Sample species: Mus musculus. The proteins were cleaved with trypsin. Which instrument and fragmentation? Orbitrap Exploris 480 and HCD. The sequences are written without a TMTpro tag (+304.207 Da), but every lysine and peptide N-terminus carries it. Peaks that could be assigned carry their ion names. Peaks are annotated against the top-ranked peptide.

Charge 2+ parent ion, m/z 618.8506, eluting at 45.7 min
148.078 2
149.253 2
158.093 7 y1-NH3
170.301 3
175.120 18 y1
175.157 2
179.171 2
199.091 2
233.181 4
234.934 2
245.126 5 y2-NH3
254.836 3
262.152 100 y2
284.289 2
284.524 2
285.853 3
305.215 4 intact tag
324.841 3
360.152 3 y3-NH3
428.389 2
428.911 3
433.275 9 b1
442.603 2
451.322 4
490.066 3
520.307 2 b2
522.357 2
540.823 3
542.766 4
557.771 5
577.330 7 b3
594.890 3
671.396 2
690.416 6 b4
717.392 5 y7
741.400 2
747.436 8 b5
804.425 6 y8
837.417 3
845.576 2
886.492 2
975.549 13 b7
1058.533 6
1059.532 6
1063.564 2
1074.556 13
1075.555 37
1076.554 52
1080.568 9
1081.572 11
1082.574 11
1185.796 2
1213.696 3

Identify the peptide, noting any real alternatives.
QSGIGLDSR
Certainty: very high, 99%
Also possible: none found

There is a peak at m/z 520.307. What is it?
Peak m/z 520.307 -> b2: the first 2 residues (QS), charge 1+.

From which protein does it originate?
Apoptosis-inducing factor 3 (Aifm3, Q3TY86), residues 438 to 446.

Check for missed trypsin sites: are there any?
Count: 0.